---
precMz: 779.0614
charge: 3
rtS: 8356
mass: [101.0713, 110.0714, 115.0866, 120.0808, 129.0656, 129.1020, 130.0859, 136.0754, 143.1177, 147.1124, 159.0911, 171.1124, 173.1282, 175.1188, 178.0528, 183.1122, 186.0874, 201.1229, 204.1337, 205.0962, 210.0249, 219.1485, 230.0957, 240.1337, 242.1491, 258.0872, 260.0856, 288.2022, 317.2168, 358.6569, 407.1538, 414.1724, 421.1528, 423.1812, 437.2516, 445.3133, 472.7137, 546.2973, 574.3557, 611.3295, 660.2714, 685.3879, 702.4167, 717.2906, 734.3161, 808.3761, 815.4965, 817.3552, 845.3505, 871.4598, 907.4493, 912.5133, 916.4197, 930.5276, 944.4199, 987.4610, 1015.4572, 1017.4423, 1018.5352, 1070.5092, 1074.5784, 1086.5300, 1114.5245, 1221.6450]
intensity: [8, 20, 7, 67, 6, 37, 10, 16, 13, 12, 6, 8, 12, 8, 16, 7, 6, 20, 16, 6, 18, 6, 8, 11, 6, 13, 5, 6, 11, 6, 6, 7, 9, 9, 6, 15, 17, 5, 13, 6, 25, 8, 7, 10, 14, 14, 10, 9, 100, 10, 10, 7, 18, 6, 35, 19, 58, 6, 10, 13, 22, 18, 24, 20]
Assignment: (-17.03)-QNRYDGQVAVFGSDLQEKLGK (confidence 99%)
Mods: cyclisation to pyroglutamate on the N-terminus | Chemical formula: C102H159N29O34 | Matched intensity: 73% | Bond coverage: 15 of 20 | Neutral mass: 2334.162 Da | Order not fixed by the main ion series: Q1-D5, G12-S13
Interpreted peaks:
101.0713  Q immonium
120.0808  F immonium
129.1020  y1-H2O
130.0859  y1-NH3
136.0754  Y immonium
143.1177  int(VA-CO)
147.1124  y1
171.1124  int(VA)
186.0874  int(GQ)
204.1337  y2
205.0962  int(FG)
242.1491  int(LQ)
260.0856  int(GSD)
317.2168  y3
407.1538  int(FGSD)
414.1724  b7-H2O++
423.1812  b7++
445.3133  y4
472.7137  b8++
574.3557  y5
611.3295  y11++
660.2714  b5
685.3879  y6-NH3
702.4167  y6
717.2906  b6
808.3761  b15-H2O++
815.4965  y7
817.3552  a7
845.3505  b7
912.5133  y8-H2O
916.4197  a8
930.5276  y8
944.4199  b8
987.4610  a9
1015.4572  b9
1074.5784  y10
1086.5300  b20-NH3++
1114.5245  b10
1221.6450  y11

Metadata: Organism(s): Homo sapiens. Sample details: material: peripheral blood mononuclear cells; treatment: inflammatory stimulation plus dexamethasone; extract: cytoplasmic proteins. Digest: trypsin. Acquired with HCD fragmentation.